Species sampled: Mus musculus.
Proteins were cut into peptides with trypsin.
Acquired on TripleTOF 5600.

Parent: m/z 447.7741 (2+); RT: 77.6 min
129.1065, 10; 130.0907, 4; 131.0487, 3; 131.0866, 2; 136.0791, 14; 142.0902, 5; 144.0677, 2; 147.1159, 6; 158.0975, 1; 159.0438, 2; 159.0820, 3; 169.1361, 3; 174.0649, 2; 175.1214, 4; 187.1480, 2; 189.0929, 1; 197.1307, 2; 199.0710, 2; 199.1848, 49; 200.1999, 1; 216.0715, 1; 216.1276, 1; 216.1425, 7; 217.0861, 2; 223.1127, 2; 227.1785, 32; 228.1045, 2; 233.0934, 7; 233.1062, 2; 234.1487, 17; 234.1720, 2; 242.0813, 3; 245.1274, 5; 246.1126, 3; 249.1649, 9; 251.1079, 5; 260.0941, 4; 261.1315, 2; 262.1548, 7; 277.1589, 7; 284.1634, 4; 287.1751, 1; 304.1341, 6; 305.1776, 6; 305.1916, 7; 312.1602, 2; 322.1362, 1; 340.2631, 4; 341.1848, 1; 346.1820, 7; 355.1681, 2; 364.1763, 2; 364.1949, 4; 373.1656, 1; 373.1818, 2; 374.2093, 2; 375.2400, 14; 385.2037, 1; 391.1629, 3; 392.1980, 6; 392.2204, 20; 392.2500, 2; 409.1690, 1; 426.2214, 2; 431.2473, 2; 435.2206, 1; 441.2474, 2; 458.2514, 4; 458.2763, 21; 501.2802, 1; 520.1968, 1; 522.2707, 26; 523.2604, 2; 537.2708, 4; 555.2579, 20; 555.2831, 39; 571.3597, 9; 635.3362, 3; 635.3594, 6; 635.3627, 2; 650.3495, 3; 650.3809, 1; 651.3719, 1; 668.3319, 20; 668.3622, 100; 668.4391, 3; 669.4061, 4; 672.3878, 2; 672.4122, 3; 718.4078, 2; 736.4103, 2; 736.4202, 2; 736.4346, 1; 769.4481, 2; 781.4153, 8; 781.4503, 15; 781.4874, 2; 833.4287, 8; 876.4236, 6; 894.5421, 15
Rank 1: ILHRDLK
Confidence: very low
Runners-up: ILHRDIK (very low); IIHRDLK (very low); LIHRDLK (very low)
Neutral mass: 893.534 Da
Fragment ions, assuming the first:
130.0907 → y1-NH3
147.1159 → y1
199.1848 → a2
227.1785 → b2
522.2707 → internal-LHRD
635.3627 → b5
650.3809 → y5-H2O
651.3719 → y5-NH3
668.3622 → y5
781.4503 → y6
894.5421 → precursor